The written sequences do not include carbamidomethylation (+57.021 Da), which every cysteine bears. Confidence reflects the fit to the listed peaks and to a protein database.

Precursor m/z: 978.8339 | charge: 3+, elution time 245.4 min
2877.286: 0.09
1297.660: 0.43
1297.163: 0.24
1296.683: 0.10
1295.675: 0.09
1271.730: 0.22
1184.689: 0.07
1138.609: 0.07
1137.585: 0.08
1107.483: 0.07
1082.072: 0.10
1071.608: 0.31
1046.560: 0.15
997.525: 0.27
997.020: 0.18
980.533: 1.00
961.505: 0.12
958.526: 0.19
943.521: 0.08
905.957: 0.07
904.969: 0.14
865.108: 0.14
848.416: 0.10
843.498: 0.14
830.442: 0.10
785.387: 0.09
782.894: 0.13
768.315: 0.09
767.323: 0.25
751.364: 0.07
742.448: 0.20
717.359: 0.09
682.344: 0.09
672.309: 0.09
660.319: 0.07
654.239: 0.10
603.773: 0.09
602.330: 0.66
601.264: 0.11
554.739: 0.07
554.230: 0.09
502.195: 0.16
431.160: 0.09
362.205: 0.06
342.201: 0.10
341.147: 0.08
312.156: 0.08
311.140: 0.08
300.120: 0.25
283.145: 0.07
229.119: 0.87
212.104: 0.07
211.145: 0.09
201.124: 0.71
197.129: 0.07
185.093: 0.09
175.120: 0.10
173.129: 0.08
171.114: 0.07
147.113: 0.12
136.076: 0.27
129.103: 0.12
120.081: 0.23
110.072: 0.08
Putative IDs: {"DLLPSDMAVALLEAQ[+0.9840]AGTGHIIDPATSAR": 0.99}
PTMs: deamidation on Q15; Molecular formula: C126H208N34O44S; Theoretical neutral mass: 2933.4804 Da; Precursor mass error: -0.2 ppm; Bonds covered: 15 of 28; Organism: Homo sapiens; Measured neutral mass: 2933.480 Da
Annotation: 110.07 is Imm-H; 175.12 is y1; 201.12 is a2; 229.12 is b2; 300.12 is int. PSD; 342.20 is b3; 431.16 is int. PSDM; 502.20 is int. PSDMA; 601.26 is int. PSDMAV; 602.33 is y6; 717.36 is y7; 830.44 is y8; 848.42 is y17^2+; 865.11 is y26^3+; 904.97 is y18^2+; 943.52 is y9; 961.51 is y19^2+; 997.02 is y20^2+; 997.53 is y20^2+ isotope; 1046.56 is y21^2+; 1082.07 is y22^2+; 1137.59 is y11; 1138.61 is y23-H2O^2+; 1295.68 is y13; 1296.68 is y13 isotope; 1297.16 is y26^2+; 1297.66 is y26^2+ isotope

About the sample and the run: The material is from Homo sapiens. Recorded for this sample: material: cells; extract: HLA class I bound peptides (immunoprecipitation); fraction: SCX fraction 2. The method of fragmentation was HCD.